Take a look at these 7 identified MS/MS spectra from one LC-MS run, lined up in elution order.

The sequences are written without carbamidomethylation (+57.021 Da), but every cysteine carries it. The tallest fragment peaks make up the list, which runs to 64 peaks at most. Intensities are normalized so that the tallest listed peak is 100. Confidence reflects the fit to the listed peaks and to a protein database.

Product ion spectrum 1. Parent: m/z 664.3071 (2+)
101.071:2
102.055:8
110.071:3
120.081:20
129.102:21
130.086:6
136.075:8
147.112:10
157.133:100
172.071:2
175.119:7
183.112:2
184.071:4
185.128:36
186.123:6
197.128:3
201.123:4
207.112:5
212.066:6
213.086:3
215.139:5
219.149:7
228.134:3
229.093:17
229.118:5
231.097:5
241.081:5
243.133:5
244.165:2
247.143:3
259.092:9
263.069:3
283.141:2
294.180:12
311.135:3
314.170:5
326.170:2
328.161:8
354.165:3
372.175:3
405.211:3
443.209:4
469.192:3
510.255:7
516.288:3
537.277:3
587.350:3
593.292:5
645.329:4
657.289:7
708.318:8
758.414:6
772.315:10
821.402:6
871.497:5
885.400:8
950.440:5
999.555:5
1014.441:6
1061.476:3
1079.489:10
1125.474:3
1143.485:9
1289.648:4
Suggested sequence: AIEELDM[Oxidation]SEFK (0.99)
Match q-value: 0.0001 | Source protein: Argininosuccinate lyase (argH, A3DBU0) | Measured neutral mass: 1326.600 Da
Interpreted peaks:
| m/z | ion |
|---|---|
| 102.06 | immonium E |
| 120.08 | immonium F |
| 129.10 | y1-H2O |
| 130.09 | y1-NH3 |
| 147.11 | y1 |
| 157.13 | a2 |
| 185.13 | b2 |
| 201.12 | int LD-CO |
| 215.14 | int IE-CO |
| 229.12 | int LD |
| 231.10 | int EE-CO |
| 241.08 | int EE-H2O |
| 243.13 | int IE |
| 259.09 | int EE |
| 263.07 | int DM[Oxidation] |
| 294.18 | y2 |
| 314.17 | b3 |
| 354.17 | int IEE-H2O |
| 372.18 | int IEE |
| 405.21 | y3-H2O |
| 443.21 | b4 |
| 510.26 | y4 |
| 593.29 | y5-CH4SO |
| 657.29 | y5 |
| 708.32 | y6-CH4SO |
| 772.32 | y6 |
| 821.40 | y7-CH4SO |
| 885.40 | y7 |
| 950.44 | y8-CH4SO |
| 1014.44 | y8 |
| 1079.49 | y9-CH4SO |
| 1125.47 | y9-H2O |
| 1143.49 | y9 |

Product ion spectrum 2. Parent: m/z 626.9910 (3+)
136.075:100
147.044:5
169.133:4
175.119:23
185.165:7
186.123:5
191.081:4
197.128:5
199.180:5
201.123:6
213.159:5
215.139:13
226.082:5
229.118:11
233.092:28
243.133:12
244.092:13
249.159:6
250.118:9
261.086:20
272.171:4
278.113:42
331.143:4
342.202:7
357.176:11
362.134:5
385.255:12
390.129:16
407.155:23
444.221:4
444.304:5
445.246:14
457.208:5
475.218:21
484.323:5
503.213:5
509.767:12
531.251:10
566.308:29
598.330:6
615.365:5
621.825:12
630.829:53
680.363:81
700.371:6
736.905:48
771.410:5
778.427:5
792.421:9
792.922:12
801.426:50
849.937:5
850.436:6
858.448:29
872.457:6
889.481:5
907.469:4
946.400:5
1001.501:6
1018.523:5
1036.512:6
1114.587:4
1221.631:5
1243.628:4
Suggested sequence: YNELVEIETASGEIRR (0.99)
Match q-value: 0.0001 | Source protein: V-type ATP synthase beta chain (atpB, F4LR49) | Measured neutral mass: 1877.951 Da
Interpreted peaks:
| m/z | ion |
|---|---|
| 136.08 | immonium Y |
| 175.12 | y1 |
| 185.17 | int LV-CO |
| 201.12 | int VE-CO |
| 213.16 | int LV |
| 215.14 | int EL-CO |
| 226.08 | int NE-H2O |
| 229.12 | int VE |
| 243.13 | int EL |
| 244.09 | int NE |
| 250.12 | a2 |
| 261.09 | b2-NH3 |
| 278.11 | b2 |
| 342.20 | int ELV |
| 357.18 | int NEL |
| 390.13 | b3-NH3 |
| 407.16 | b3 |
| 444.30 | y3 |
| 445.25 | y8^2 |
| 503.21 | b4-NH3 |
| 509.77 | y9^2 |
| 566.31 | y10^2 |
| 621.83 | y11-H2O^2 |
| 630.83 | y11^2 |
| 680.36 | y12^2 |
| 700.37 | y6-NH3 |
| 736.91 | y13^2 |
| 771.41 | y7-NH3 |
| 792.42 | y14-H2O^2 |
| 792.92 | y14-H2O^2 isotope |
| 801.43 | y14^2 |
| 849.94 | y15-NH3^2 |
| 850.44 | y15-NH3^2 isotope |
| 858.45 | y15^2 |
| 872.46 | y8-NH3 |
| 889.48 | y8 |
| 1001.50 | y9-NH3 |
| 1018.52 | y9 |
| 1114.59 | y10-NH3 |
| 1243.63 | y11-NH3 |

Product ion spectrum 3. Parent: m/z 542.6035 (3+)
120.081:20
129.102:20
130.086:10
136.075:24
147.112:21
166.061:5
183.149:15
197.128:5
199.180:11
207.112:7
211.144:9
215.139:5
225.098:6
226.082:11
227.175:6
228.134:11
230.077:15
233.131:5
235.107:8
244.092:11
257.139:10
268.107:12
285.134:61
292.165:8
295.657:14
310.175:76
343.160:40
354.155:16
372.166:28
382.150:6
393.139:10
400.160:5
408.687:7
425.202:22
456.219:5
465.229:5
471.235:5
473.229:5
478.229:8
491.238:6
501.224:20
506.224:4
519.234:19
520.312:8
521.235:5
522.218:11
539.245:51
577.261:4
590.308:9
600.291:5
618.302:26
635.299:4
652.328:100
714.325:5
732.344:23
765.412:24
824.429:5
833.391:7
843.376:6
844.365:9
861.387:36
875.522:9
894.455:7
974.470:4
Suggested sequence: FHSFVNEIINDYK (0.99)
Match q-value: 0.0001 | Measured neutral mass: 1624.789 Da
Interpreted peaks:
| m/z | ion |
|---|---|
| 120.08 | immonium F |
| 129.10 | y1-H2O |
| 130.09 | y1-NH3 |
| 136.08 | immonium Y |
| 147.11 | y1 |
| 199.18 | int II-CO |
| 207.11 | int SF-CO |
| 225.10 | int HS |
| 226.08 | int NE-H2O |
| 227.18 | int II |
| 228.13 | int IN |
| 230.08 | int ND |
| 235.11 | int SF |
| 244.09 | int NE |
| 257.14 | a2 |
| 285.13 | b2 |
| 292.17 | y2-H2O |
| 310.18 | y2 |
| 343.16 | int VNE |
| 354.16 | b3-H2O |
| 372.17 | b3 |
| 393.14 | int NDY |
| 425.20 | y3 |
| 471.24 | int HSFV |
| 491.24 | a4 |
| 501.22 | b4-H2O |
| 506.22 | int INDY |
| 519.23 | b4 |
| 521.24 | y4-H2O |
| 522.22 | y4-NH3 |
| 539.25 | y4 |
| 590.31 | a5 |
| 600.29 | b5-H2O |
| 618.30 | b5 |
| 635.30 | y5-NH3 |
| 652.33 | y5 |
| 732.34 | b6 |
| 765.41 | y6 |
| 833.39 | a7 |
| 843.38 | b7-H2O |
| 844.37 | b7-NH3 |
| 861.39 | b7 |
| 894.46 | y7 |
| 974.47 | b8 |

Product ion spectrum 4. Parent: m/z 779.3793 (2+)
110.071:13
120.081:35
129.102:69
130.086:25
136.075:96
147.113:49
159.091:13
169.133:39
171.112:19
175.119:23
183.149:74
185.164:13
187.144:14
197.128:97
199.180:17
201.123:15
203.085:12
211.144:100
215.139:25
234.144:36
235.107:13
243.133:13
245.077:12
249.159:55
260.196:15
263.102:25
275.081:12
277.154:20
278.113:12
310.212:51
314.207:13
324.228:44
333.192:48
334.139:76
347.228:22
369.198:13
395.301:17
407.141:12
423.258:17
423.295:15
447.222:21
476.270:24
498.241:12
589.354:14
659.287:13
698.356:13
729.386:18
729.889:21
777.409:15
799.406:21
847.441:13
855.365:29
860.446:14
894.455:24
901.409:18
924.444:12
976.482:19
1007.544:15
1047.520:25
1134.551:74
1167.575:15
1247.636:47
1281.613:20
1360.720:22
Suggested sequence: IYNCLDNLEYLK (0.90)
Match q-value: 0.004 | Source protein: Cysteine--tRNA ligase (cysS, A3DH43) | Measured neutral mass: 1556.744 Da
Interpreted peaks:
| m/z | ion |
|---|---|
| 129.10 | y1-H2O |
| 130.09 | y1-NH3 |
| 136.08 | immonium Y |
| 147.11 | y1 |
| 249.16 | a2 |
| 260.20 | y2 |
| 277.15 | b2 |
| 423.26 | y3 |
| 894.46 | y7 |
| 1007.54 | y8 |
| 1167.58 | y9 |
| 1281.61 | y10 |

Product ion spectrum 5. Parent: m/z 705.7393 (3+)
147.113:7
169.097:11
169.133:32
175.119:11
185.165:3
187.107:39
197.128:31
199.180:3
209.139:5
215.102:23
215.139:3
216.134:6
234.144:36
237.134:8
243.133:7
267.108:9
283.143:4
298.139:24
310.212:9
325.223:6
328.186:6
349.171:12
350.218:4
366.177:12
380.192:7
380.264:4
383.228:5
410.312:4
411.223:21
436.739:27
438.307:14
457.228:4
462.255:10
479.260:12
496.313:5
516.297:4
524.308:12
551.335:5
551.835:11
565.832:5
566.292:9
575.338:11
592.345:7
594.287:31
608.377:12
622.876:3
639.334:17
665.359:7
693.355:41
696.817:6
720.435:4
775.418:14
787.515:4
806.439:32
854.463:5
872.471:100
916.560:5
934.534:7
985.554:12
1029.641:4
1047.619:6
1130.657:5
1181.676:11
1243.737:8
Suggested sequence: DVIEHVIKPVIPAELLDSK (0.99)
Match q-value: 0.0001 | Source protein: S-adenosylmethionine synthase (metK, A3DHM4) | Measured neutral mass: 2114.196 Da
Interpreted peaks:
| m/z | ion |
|---|---|
| 147.11 | y1 |
| 169.10 | int PA |
| 169.13 | int PV-CO |
| 187.11 | a2 |
| 197.13 | int PV |
| 209.14 | int HV-CO |
| 215.10 | b2 |
| 215.14 | int IE-CO |
| 216.13 | y2-H2O |
| 234.14 | y2 |
| 237.13 | int HV |
| 243.13 | int IE |
| 267.11 | int EH |
| 298.14 | int PAE |
| 310.21 | int PVI |
| 325.22 | int KPV |
| 328.19 | b3 |
| 349.17 | y3 |
| 350.22 | int HVI |
| 366.18 | int EHV |
| 380.19 | int IEH |
| 411.22 | int IPAE |
| 436.74 | y8^2 |
| 438.31 | int VIKP |
| 457.23 | b4 |
| 462.26 | y4 |
| 479.26 | int VIEH |
| 516.30 | b9^2 |
| 524.31 | int PAELL |
| 565.83 | b10^2 |
| 566.29 | a5 |
| 575.34 | y5 |
| 594.29 | b5 |
| 639.33 | int PAELLD |
| 665.36 | a6 |
| 693.36 | b6 |
| 775.42 | y7 |
| 806.44 | b7 |
| 854.46 | y8-H2O |
| 872.47 | y8 |
| 934.53 | b8 |
| 985.55 | y9 |
| 1130.66 | b10 |
| 1181.68 | y11 |
| 1243.74 | b11 |

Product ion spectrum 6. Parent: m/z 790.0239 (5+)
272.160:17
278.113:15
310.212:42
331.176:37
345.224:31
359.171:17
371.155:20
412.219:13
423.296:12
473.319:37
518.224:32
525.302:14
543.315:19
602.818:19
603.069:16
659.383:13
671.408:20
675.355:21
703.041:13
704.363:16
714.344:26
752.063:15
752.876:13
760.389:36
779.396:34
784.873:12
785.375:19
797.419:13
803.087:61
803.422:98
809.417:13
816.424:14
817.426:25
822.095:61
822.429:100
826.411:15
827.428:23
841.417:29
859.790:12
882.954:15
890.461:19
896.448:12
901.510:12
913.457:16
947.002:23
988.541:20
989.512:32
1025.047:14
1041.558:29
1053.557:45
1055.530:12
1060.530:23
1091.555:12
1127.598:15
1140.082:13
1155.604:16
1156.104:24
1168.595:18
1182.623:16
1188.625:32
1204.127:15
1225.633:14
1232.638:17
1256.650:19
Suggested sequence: LSAVTAPSGEFPVILGPGFGGVIFHEAIGHSLEADGIRK (0.90)
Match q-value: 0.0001 | Source protein: TldD protein (tldD, B5Y9Y2) | Measured neutral mass: 3945.083 Da
Interpreted peaks:
| m/z | ion |
|---|---|
| 272.16 | b3 |
| 310.21 | int PVI |
| 359.17 | int GPGF |
| 371.16 | int PSGE |
| 423.30 | int PVIL |
| 473.32 | y4 |
| 518.22 | int PSGEF |
| 525.30 | b6-H2O |
| 543.32 | b6 |
| 659.38 | y6 |
| 675.36 | y13-NH3^2 |
| 803.09 | y23^3 |
| 803.42 | y23^3 isotope |
| 822.10 | y24^3 |
| 822.43 | y24^3 isotope |
| 859.79 | y25^3 |
| 890.46 | y16^2 |
| 901.51 | y8 |
| 913.46 | b10 |
| 947.00 | y17^2 |
| 988.54 | y9 |
| 1025.05 | y19^2 |
| 1053.56 | y20^2 |
| 1060.53 | b11 |
| 1155.60 | y22^2 |
| 1156.10 | y22^2 isotope |
| 1182.62 | y11 |
| 1204.13 | y23^2 |
| 1232.64 | y24^2 |
| 1256.65 | b13 |

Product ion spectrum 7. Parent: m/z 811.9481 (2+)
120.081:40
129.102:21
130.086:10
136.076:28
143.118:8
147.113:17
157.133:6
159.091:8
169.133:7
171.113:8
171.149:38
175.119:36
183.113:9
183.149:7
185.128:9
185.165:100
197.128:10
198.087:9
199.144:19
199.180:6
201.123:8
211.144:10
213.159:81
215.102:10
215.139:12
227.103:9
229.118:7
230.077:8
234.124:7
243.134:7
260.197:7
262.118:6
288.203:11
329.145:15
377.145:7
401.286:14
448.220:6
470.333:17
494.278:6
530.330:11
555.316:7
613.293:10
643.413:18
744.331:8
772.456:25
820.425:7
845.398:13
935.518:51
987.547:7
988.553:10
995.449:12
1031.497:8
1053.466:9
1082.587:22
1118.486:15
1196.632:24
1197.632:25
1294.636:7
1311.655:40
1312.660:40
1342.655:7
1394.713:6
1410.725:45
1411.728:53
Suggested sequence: IVVDNFYELELLR (0.90)
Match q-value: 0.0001 | Source protein: Diaminopimelate decarboxylase (lysA, F4LUY7) | Measured neutral mass: 1621.882 Da
Interpreted peaks:
| m/z | ion |
|---|---|
| 120.08 | immonium F |
| 136.08 | immonium Y |
| 171.15 | int VV-CO |
| 175.12 | y1 |
| 185.17 | a2 |
| 199.14 | int VV |
| 213.16 | b2 |
| 215.10 | int VD |
| 215.14 | int EL-CO |
| 230.08 | int DN |
| 234.12 | int NF-CO |
| 243.13 | int EL |
| 262.12 | int NF |
| 288.20 | y2 |
| 329.15 | int VDN |
| 377.15 | int DNF |
| 401.29 | y3 |
| 530.33 | y4 |
| 643.41 | y5 |
| 772.46 | y6 |
| 935.52 | y7 |
| 1082.59 | y8 |
| 1196.63 | y9 |
| 1197.63 | y9 isotope |
| 1294.64 | y10-NH3 |
| 1311.66 | y10 |
| 1312.66 | y10 isotope |
| 1410.73 | y11 |
| 1411.73 | y11 isotope |

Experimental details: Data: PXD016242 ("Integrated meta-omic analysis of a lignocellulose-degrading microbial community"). Enzymatic digestion was performed using trypsin. MS instrument: Q Exactive | fragmentation: HCD.